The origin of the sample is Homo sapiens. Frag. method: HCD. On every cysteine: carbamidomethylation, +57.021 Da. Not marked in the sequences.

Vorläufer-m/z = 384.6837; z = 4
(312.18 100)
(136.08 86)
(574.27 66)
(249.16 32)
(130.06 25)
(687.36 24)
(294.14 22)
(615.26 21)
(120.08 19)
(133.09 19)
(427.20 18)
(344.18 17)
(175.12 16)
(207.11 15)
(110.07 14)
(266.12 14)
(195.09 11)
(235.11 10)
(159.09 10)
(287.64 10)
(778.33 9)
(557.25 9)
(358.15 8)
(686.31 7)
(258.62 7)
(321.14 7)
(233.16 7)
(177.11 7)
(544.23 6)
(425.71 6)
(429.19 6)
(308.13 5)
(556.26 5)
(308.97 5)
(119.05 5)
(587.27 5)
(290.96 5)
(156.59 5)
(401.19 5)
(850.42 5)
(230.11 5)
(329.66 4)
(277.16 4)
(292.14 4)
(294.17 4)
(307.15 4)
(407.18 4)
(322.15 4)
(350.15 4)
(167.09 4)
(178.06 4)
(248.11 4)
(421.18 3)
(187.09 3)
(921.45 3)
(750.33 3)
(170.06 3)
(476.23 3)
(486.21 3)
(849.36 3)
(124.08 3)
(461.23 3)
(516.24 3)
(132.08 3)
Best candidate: AGHYWAYIFDHR
ID confidence: near certain
Mods: none | Chemical formula: C74H94N20O17 | Calculated monoisotopic mass: 1534.7106 Da | Precursor mass error: -3.2 ppm | Intensity explained: 73% | Organism: Homo sapiens | Precursor neutral mass: 1534.706 Da | Residues whose order the peaks leave open: A1-H3
Peak labels:
175.12,y1
312.18,y2
156.59,y2^2
427.20,y3
574.27,y4
287.64,y4^2
687.36,y5
344.18,y5^2
850.42,y6
425.71,y6^2
921.45,y7
461.23,y7^2
266.12,b3
429.19,b4
615.26,b5
308.13,b5^2
686.31,b6
849.36,b7
294.17,y2-H2O
556.26,y4-H2O
557.25,y4-NH3
248.11,b3-H2O
401.19,a4
587.27,a5
167.09,int GH-CO
195.09,int GH
207.11,int AY-CO
235.11,int AY
322.15,int YW-CO
350.15,int YW
358.15,int GHY
421.18,int YWA
544.23,int GHYW
110.07,Imm-H
120.08,Imm-F
136.08,Imm-Y
159.09,Imm-W